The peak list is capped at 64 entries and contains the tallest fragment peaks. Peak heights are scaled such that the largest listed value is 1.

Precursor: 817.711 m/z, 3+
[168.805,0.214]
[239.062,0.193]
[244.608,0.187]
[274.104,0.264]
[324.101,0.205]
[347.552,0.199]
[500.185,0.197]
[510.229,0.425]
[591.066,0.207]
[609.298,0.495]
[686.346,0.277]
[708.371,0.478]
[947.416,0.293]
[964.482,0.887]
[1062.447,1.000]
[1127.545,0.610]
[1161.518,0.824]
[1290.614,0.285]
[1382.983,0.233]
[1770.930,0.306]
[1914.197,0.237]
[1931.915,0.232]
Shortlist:
1. DTGVHVVAGAGYYVDC[Carbamidomethyl]THTEATK, probability 90%
Mods: carbamidomethylation on C16
Elemental formula: C105H159N29O37S
Calculated mass: 2450.1172 Da
Explained intensity: 71%
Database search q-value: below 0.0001
Species: Dicentrarchus labrax
Fragment assignments: 686.346 (y6) | 947.416 (y8) | 1062.447 (y9) | 1161.518 (y10) | 274.104 (b3) | 510.229 (b5) | 609.298 (b6) | 708.371 (b7) | 964.482 (b11) | 1127.545 (b12) | 1290.614 (b13)

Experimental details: Species sampled: Dicentrarchus labrax. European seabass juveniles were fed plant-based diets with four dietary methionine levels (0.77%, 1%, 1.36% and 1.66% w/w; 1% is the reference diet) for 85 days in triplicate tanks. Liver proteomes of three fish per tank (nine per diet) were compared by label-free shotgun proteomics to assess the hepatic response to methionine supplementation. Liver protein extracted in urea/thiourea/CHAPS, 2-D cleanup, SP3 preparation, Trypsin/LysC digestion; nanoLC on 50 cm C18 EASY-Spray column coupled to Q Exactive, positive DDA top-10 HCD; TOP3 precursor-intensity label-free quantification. Conditions of this sample: material: liver; time: 85 days of feeding. Digestion: trypsin. Run on Q Exactive.